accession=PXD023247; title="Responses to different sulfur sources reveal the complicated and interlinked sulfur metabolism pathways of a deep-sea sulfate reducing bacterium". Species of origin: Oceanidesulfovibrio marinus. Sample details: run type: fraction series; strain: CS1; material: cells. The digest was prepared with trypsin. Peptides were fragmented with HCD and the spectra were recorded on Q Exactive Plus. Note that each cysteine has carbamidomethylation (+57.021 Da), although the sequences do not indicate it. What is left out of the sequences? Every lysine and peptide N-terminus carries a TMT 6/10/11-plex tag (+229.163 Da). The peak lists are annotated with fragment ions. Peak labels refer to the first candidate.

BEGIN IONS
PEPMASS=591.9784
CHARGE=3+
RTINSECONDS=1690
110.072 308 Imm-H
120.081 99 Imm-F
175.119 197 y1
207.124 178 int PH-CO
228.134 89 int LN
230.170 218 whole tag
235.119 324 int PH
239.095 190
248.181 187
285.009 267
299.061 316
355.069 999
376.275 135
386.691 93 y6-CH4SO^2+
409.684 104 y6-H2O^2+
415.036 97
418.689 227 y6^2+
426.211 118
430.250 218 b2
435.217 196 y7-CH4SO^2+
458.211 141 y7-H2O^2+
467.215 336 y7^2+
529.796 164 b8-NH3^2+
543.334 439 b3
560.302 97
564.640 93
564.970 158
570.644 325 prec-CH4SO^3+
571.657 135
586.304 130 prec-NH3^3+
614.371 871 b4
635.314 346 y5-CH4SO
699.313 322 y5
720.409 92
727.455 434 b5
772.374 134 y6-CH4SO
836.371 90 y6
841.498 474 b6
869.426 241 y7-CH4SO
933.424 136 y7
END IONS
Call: EAIALNPHTEM[+15.9949]FR
Probability correct: 0.99
Formula: C75[13C]4H125N20[15N]O23S | Monoisotopic mass: 1772.9082 Da | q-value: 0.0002 | Protein match: Chaperone protein HtpG (htpG, A0ABX6NKX9) | Location: 439-451 | Organism: Oceanidesulfovibrio marinus | Observed mass: 1772.913 Da | Order taken from the database: E1-A2, T9-F12